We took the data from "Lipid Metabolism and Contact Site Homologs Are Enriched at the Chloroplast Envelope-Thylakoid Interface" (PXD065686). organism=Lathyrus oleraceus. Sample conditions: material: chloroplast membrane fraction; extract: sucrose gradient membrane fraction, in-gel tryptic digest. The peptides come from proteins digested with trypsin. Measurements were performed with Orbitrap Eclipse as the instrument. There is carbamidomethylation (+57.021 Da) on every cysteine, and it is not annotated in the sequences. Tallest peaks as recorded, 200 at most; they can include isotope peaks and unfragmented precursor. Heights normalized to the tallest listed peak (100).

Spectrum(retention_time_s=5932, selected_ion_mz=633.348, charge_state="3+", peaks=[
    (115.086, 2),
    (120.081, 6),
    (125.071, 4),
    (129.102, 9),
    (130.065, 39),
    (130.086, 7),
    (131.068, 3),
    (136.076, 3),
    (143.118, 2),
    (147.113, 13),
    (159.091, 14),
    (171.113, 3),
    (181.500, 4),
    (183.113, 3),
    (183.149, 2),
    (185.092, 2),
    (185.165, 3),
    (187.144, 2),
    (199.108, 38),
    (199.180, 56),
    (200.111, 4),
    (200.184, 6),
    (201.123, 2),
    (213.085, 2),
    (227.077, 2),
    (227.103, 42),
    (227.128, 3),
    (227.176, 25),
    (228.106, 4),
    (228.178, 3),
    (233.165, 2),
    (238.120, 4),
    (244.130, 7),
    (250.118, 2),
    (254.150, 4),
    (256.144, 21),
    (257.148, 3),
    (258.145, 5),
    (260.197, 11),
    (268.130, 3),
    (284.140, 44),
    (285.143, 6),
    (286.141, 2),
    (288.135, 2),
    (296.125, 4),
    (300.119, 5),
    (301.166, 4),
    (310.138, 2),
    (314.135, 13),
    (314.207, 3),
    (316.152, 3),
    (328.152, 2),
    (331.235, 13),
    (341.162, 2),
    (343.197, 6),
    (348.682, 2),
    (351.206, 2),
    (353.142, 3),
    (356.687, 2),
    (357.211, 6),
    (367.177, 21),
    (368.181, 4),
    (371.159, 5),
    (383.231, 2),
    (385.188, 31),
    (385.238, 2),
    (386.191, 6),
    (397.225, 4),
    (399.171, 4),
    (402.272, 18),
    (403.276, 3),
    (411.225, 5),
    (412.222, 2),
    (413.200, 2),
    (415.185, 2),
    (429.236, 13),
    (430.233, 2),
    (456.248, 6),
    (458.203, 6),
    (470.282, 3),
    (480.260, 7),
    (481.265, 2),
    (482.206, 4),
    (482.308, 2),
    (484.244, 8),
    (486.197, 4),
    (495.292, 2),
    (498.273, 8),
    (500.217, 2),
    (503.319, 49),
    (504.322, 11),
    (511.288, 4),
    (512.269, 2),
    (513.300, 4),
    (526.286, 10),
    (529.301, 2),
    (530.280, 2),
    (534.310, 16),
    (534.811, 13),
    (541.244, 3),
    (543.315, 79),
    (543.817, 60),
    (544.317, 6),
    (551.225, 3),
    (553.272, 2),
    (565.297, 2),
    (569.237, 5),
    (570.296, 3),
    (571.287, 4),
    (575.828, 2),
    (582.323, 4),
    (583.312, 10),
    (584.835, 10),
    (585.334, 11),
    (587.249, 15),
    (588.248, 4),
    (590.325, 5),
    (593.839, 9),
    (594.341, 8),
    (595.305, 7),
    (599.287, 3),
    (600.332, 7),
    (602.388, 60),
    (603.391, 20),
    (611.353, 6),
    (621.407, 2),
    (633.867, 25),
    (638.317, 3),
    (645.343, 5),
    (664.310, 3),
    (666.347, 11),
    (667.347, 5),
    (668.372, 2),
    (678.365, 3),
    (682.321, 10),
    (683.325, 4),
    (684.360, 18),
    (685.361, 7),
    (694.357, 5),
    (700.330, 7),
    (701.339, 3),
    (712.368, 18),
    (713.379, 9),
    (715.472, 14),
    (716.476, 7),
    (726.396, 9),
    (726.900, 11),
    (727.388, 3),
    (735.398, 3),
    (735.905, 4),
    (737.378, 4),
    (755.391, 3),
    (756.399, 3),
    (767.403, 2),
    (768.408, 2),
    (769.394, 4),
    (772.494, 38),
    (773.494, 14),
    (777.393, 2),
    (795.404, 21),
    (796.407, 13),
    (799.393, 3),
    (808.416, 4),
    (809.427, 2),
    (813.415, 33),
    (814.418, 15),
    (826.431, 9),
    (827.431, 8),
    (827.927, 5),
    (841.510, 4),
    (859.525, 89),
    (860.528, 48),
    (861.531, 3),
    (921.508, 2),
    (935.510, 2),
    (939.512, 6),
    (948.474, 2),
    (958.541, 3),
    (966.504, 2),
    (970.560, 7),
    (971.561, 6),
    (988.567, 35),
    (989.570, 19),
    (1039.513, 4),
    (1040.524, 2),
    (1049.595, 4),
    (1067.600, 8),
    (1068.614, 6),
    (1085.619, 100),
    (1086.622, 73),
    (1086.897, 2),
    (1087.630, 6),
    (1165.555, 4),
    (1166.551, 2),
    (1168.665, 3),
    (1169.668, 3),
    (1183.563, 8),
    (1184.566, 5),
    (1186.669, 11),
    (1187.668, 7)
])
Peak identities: 147.113 is y1, 260.197 is y2, 331.235 is y3, 402.272 is y4, 503.319 is y5, 602.388 is y6, 715.472 is y7, 772.494 is y8, 859.525 is y9, 988.567 is y10, 1085.619 is y11, 543.315 is y11++, 1186.669 is y12, 593.839 is y12++, 735.398 is y14++, 227.176 is b2, 314.207 is b3, 429.236 is b4, 526.286 is b5, 712.368 is b6, 813.415 is b7, 1039.513 is b9, 1183.563 is b11, 129.102 is y1-H2O, 130.086 is y1-NH3, 841.510 is y9-H2O, 970.560 is y10-H2O, 534.310 is y11-H2O++, 1168.665 is y12-H2O, 584.835 is y12-H2O++, 678.365 is y13-NH3++, 726.396 is y14-H2O++, 411.225 is b4-H2O, 694.357 is b6-H2O, 795.404 is b7-H2O, 1165.555 is b11-H2O, 199.180 is a2, 143.118 is internal GL-CO, 171.113 is internal GL, 183.113 is internal LS-H2O, 185.092 is internal DP-CO, 199.108 is internal TP, 201.123 is internal LS, 213.085 is internal DP, 227.103 is internal PE, 244.130 is internal TAA, 256.144 is internal PW-CO, 258.145 is internal SGL, 284.140 is internal PW, 288.135 is internal WT, 296.125 is internal PES-H2O, 300.119 is internal SDP, 310.138 is internal TPE-H2O, 314.135 is internal PES, 316.152 is internal LSD, 328.152 is internal TPE, 343.197 is internal VTAA, 357.211 is internal SGLV, 367.177 is internal PWT-H2O, 371.159 is internal PESG, 385.188 is internal PWT, 413.200 is internal LSDP, 415.185 is internal TPES, 484.244 is internal PESGL, 486.197 is internal SDPW, 500.217 is internal DPWT, 583.312 is internal PESGLV, 159.091 is immonium W, 200.111 is internal TP isotope, 200.184 is a2 isotope, 228.106 is internal PE isotope, 228.178 is b2 isotope, 257.148 is internal PW-CO isotope, 285.143 is internal PW isotope, 368.181 is internal PWT-H2O isotope, 386.191 is internal PWT isotope, 403.276 is y4 isotope, 504.322 is y5 isotope, 534.811 is y11-H2O++ isotope, 543.817 is y11++ isotope, 544.317 is y11++ 2nd isotope, 585.334 is y12-H2O++ isotope, 594.341 is y12++ isotope, 603.391 is y6 isotope, 716.476 is y7 isotope, 726.900 is y14-H2O++ isotope, 735.905 is y14++ isotope, 773.494 is y8 isotope, 796.407 is b7-H2O isotope, 814.418 is b7 isotope, 860.528 is y9 isotope, 861.531 is y9 2nd isotope, 971.561 is y10-H2O isotope, 989.570 is y10 isotope, 1040.524 is b9 isotope, 1086.622 is y11 isotope, 1087.630 is y11 2nd isotope, 1166.551 is b11-H2O isotope, 1169.668 is y12-H2O isotope, 1184.566 is b11 isotope, 1187.668 is y12 isotope
Top candidate: LLSDPWTPESGLVTAALK
Match confidence: 0.99
Could also be: -
Theoretical neutral mass: 1897.0197 Da; Protein: Long chain acyl-CoA synthetase 9 (KIW84_061175, A0A9D5A3T3); Protein positions: 657-674; Organism: Pisum sativum